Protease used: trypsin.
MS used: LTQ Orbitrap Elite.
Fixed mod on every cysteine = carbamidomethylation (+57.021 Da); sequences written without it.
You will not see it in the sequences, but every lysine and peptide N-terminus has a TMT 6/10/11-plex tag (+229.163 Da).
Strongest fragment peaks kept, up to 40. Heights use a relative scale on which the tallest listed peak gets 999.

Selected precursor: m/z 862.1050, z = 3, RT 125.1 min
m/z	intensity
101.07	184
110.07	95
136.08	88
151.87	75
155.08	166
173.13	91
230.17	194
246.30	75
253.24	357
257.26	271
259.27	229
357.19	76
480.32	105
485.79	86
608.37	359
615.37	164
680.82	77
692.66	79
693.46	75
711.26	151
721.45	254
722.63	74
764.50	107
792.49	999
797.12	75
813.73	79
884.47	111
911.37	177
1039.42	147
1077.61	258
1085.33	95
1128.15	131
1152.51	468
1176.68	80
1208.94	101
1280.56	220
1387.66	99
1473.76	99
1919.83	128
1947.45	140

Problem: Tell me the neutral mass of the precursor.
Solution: Taking the proton mass 1.00728 off the m/z and then multiplying by 3 gives 2583.293 Da.

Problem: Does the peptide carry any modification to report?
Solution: Negative.

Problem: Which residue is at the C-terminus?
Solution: Arginine [R].

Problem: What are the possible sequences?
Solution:
- IHQLAPGMVQQIQTVCSECR (99%)

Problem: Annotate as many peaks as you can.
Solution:
y5: 711.26
y7: 911.37
y8: 1039.42
y9: 1152.51
y10: 1280.56
b2: 480.32
b3: 608.37
b4: 721.45
b5: 792.49
b8: 1077.61
b9: 1176.68
a4: 693.46
a5: 764.50
internal PG: 155.08
imm Q: 101.07
imm H: 110.07
whole tag: 230.17

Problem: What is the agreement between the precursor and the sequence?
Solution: Error +0.3 ppm vs. calculated m/z 862.1047.

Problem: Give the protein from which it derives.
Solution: DnaJ homolog subfamily A member 1 (MGAL_10B072769, A0A8B6BTV6), residues 162 to 181.